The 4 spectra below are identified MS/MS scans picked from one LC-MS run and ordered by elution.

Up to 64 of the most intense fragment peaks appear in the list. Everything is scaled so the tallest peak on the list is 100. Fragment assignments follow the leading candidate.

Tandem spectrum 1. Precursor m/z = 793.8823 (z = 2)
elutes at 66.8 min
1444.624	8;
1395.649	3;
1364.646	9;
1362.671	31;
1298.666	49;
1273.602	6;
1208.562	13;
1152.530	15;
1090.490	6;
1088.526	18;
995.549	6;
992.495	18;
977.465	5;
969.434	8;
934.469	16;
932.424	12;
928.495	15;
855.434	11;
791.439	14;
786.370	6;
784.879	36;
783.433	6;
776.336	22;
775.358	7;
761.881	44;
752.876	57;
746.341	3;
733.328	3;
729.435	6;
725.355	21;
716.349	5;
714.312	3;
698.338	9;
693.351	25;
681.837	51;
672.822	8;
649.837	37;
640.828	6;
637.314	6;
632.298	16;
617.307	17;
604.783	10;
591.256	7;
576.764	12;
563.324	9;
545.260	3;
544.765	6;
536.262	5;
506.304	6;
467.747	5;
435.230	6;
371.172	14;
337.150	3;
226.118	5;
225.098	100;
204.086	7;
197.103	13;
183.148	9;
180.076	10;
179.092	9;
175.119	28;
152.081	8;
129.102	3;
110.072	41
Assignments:
175.119 → y1
506.304 → y4
855.434 → y7
992.495 → y8
1152.530 → y9
576.764 → y9++
1362.671 → y11
681.837 → y11++
725.355 → y12++
225.098 → b2
435.230 → b4
791.439 → y7-CH4SO
928.495 → y8-CH4SO
1088.526 → y9-CH4SO
544.765 → y9-CH4SO++
1298.666 → y11-CH4SO
649.837 → y11-CH4SO++
672.822 → y11-H2O++
693.351 → y12-CH4SO++
716.349 → y12-H2O++
714.312 → b6-H2O
197.103 → a2
761.881 → parent-CH4SO++
784.879 → parent-H2O++
371.172 → internal-PIC(cam)
110.072 → Imm-H
Candidate: HSPIC(cam)HTTM(ox)AFLR [99%]
Molecular formula: C68H107N21O19S2 | Explained intensity: 64% | Protein's organism: Homo sapiens | Measured neutral mass: 1585.750 Da

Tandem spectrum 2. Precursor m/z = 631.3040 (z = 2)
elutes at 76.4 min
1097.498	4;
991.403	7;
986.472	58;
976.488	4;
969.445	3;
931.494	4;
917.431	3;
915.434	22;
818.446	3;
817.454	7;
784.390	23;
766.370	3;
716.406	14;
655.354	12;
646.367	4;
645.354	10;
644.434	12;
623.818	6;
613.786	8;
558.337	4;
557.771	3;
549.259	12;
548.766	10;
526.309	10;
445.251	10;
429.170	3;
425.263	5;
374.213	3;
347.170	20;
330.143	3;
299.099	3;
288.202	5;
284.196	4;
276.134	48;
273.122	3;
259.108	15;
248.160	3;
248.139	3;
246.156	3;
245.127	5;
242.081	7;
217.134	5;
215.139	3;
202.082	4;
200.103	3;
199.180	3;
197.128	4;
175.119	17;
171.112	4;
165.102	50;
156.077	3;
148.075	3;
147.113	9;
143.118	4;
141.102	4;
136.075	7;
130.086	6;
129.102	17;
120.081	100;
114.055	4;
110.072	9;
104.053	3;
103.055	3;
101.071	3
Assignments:
175.119 → y1
288.202 → y2
425.263 → y3
526.309 → y4
655.354 → y5
784.390 → y6
915.434 → y7
986.472 → y8
557.771 → y9++
276.134 → b2
347.170 → b3
969.445 → y8-NH3
1097.498 → y9-NH3
548.766 → y9-H2O++
549.259 → y9-NH3++
259.108 → b2-NH3
330.143 → b3-NH3
248.139 → a2
200.103 → internal-QA
101.071 → Imm-Q
104.053 → Imm-M
110.072 → Imm-H
120.081 → Imm-F
Candidate: FQAMEETHLR [99%]
Molecular formula: C54H84N16O17S | Explained intensity: 59% | Protein's organism: Homo sapiens | Measured neutral mass: 1260.593 Da

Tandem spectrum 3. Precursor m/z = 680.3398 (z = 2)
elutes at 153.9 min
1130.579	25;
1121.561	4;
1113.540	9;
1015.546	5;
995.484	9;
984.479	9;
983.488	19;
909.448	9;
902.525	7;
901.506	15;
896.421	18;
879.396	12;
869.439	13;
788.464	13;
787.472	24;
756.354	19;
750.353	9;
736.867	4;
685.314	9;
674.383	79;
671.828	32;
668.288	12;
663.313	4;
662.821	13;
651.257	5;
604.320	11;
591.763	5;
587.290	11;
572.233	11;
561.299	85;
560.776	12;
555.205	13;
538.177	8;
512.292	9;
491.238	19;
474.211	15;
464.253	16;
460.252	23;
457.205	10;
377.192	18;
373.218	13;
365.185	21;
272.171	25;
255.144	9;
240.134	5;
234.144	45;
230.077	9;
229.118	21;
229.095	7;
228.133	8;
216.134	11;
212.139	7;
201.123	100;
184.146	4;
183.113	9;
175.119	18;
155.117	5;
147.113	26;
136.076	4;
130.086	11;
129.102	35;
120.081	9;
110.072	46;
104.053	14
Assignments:
175.119 → y1
272.171 → y2
373.218 → y3
460.252 → y4
561.299 → y5
674.383 → y6
787.472 → y7
901.506 → y8
1015.546 → y9
1130.579 → y10
229.118 → b2
572.233 → b5
685.314 → b6
255.144 → y2-NH3
1113.540 → y10-NH3
555.205 → b5-NH3
668.288 → b6-NH3
201.123 → a2
228.133 → internal-NL
229.095 → internal-NN
230.077 → internal-DN
457.205 → internal-IDNN
Candidate: DIDNNLITSTPR isolated at M+1 [90%]
Molecular formula: C56H95N17O22 | Explained intensity: 48% | Protein's organism: Homo sapiens | Measured neutral mass: 1358.665 Da (M+1 peak)

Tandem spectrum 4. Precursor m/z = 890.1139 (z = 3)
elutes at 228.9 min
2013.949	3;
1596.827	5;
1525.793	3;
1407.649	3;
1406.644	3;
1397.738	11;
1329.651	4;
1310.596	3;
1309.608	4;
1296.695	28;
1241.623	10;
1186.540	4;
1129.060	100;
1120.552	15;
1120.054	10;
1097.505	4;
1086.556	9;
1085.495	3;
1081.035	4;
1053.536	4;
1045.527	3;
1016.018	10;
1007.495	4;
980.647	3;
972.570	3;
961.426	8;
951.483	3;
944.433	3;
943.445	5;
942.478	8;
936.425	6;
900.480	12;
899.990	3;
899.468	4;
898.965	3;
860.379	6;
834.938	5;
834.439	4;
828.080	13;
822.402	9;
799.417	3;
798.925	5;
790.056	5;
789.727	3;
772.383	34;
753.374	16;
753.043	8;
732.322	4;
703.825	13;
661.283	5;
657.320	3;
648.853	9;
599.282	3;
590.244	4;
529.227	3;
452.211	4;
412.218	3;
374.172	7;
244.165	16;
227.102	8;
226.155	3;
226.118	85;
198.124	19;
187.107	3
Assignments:
244.165 → y2
772.383 → y7
900.480 → y8
1086.556 → y9
1296.695 → y11
648.853 → y11++
1397.738 → y12
1525.793 → y13
1596.827 → y14
798.925 → y14++
834.439 → y15++
898.965 → y16++
942.478 → y17++
1016.018 → y18++
1129.060 → y20++
1241.623 → y22++
828.080 → y22+++
187.107 → b2
412.218 → b4
226.155 → y2-H2O
657.320 → y6-H2O
1007.495 → y18-NH3++
1120.054 → y20-H2O++
1120.552 → y20-NH3++
198.124 → internal-PQ-CO
226.118 → internal-PQ
227.102 → internal-PE
374.172 → internal-PEF
452.211 → internal-PQPE
529.227 → internal-PQSSE
590.244 → internal-PEFSE
599.282 → internal-PQPEF
661.283 → internal-PEFSEA
834.938 → y15++ iso1
899.468 → y16++ iso1
Candidate: SVPQPEFSEAAQTPLWKPQSSEPK [99%]
Molecular formula: C120H182N30O39 | Explained intensity: 77% | Protein's organism: Homo sapiens | Measured neutral mass: 2667.320 Da

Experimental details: The sample material stems from Homo sapiens. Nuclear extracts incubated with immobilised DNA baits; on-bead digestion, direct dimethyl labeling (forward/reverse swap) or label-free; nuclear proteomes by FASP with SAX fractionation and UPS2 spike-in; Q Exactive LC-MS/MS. Protease for the digest: trypsin. These are HCD spectra.